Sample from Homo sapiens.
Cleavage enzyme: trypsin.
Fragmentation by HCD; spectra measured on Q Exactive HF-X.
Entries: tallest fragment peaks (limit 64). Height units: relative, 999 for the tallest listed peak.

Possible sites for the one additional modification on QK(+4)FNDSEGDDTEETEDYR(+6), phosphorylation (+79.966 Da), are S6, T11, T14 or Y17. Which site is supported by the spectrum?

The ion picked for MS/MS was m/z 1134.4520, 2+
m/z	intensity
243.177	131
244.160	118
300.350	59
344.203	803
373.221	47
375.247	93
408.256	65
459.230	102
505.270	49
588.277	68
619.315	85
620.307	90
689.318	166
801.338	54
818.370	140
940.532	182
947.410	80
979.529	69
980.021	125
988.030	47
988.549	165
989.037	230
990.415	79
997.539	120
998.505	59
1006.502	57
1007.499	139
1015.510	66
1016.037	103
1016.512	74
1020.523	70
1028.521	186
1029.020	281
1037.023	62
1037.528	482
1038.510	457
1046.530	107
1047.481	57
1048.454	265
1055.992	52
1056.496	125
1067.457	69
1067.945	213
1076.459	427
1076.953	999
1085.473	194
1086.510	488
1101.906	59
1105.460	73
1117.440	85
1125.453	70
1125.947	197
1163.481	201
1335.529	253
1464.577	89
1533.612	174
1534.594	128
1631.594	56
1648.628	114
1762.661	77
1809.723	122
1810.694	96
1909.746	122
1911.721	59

Compatible with y8 at 1048.454, y9 at 1163.481 and y11 at 1335.529: S6. Not compatible: T11. ion(s): y8 at 1048.454, y9 at 1163.481 and y11 at 1335.529 | fits: S6 | does not fit: T14. Agreement with y2 at 344.203, y8 at 1048.454 and y11 at 1335.529 is found for S6 but not for Y17. The peptide is QK(+4)FNDS(ph)EGDDTEETEDYR(+6); the site is S6.

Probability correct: 99%
Fragment assignments: b2-H2O 243.177 | b2-NH3 244.160 | y2 344.203 | b3 408.256 | y3 459.230 | b4-NH3 505.270 | y4 588.277 | b5-H2O 619.315 | b5-NH3 620.307 | y5 689.318 | y6-NH3 801.338 | y6 818.370 | y7 947.410 | y8 1048.454 | prec-H3PO4(2+) 1085.473 | prec-H2O(2+) 1125.453 | prec-NH3(2+) 1125.947 | y9 1163.481 | y11 1335.529 | y12 1464.577 | y13-H3PO4 1533.612 | y13 1631.594 | y14-H3PO4 1648.628 | y15-H3PO4 1762.661 | y16-H3PO4 1909.746